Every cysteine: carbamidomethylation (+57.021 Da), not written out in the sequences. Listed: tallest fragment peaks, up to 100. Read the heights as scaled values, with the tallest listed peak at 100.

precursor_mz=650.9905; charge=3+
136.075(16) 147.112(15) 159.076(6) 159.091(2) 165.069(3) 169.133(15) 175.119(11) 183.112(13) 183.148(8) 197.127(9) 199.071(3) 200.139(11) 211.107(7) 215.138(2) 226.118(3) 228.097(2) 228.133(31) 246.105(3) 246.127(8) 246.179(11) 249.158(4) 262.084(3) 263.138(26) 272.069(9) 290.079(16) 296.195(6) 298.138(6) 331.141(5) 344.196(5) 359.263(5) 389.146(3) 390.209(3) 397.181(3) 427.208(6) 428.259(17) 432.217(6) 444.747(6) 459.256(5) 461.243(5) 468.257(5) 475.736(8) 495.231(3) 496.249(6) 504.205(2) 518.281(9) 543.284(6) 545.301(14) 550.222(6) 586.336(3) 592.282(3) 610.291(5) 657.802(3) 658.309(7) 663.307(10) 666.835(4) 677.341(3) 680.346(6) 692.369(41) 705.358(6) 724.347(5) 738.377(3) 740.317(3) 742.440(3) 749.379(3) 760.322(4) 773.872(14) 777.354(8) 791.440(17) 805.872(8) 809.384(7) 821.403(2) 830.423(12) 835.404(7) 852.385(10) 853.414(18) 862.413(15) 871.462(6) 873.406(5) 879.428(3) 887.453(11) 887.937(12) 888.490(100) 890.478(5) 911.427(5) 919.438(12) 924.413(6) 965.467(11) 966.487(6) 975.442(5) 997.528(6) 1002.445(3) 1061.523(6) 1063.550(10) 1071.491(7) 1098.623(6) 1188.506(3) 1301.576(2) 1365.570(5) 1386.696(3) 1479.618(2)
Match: INLYDRDPTNM(ox)NELVK (secure, 99%)
Precursor mass error: -1.0 ppm; Bonds covered: 11 of 15; Organism: Mytilus edulis
Marked peaks: [(136.075, "imm Y"), (147.112, "y1"), (200.139, "a2"), (211.107, "b2-17"), (228.133, "b2"), (246.179, "y2"), (359.263, "y3"), (432.217, "y7^2"), (550.222, "internal-YDRD"), (658.309, "y11-17^2"), (666.835, "y11^2"), (724.347, "y12^2"), (749.379, "y6"), (773.872, "y13-64^2"), (805.872, "y13^2"), (853.414, "y14-18^2"), (862.413, "y14^2"), (873.406, "b7-17"), (919.438, "y15^2"), (997.528, "y9-64"), (1061.523, "y9"), (1071.491, "b9-17")]

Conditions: Organism: Mytilus edulis. Recorded for this sample: material: digestive gland mitochondria; extract: phosphoprotein enrichment; treatment: normoxic control. The enzyme used for digestion was trypsin. Spectrometer: Q Exactive.